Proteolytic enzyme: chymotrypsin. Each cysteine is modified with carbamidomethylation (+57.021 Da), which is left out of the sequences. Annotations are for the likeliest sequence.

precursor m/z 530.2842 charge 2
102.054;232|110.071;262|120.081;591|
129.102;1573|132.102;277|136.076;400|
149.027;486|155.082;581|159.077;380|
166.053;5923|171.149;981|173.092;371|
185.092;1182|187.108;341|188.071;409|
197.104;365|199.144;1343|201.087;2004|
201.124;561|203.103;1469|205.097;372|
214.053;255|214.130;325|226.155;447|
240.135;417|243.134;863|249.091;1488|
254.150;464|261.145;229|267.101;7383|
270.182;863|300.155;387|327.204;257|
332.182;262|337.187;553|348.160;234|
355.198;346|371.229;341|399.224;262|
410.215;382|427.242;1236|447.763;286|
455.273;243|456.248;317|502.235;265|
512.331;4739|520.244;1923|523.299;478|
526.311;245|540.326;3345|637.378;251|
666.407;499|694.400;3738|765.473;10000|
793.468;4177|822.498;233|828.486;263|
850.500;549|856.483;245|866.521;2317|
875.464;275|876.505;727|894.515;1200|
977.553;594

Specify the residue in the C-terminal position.
M, that is, methionine.

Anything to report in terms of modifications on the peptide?
Yes, specifically oxidation on M10.

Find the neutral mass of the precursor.
Take the m/z, subtract 1.00728, multiply what remains by 2, and you get 1058.554 Da.

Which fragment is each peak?
y1-CH4SO+ (102.054) | int. PG (155.082) | y1+ (166.053) | b2-NH3+ (197.104) | int. VT (201.124) | y2-CH4SO+ (203.103) | b2+ (214.130) | y2-H2O+ (249.091) | int. PGV (254.150) | y2+ (267.101) | int. VNL (327.204) | y3-H2O+ (348.160) | int. PGVT (355.198) | b4-NH3+ (410.215) | b4+ (427.242) | b9++ (447.763) | y5-CH4SO+ (456.248) | y5-H2O+ (502.235) | a5+ (512.331) | y5+ (520.244) | b5-NH3+ (523.299) | b5+ (540.326) | b6+ (637.378) | a7+ (666.407) | b7+ (694.400) | a8+ (765.473) | b8+ (793.468) | a9+ (866.521) | b9-H2O+ (876.505) | b9+ (894.515)

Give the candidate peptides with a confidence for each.
- GRVNLPGVTM(+15.99): 99%

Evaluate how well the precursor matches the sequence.
Theory gives m/z 530.2844; the error is then -0.4 ppm.

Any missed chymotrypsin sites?
No missed cleavages.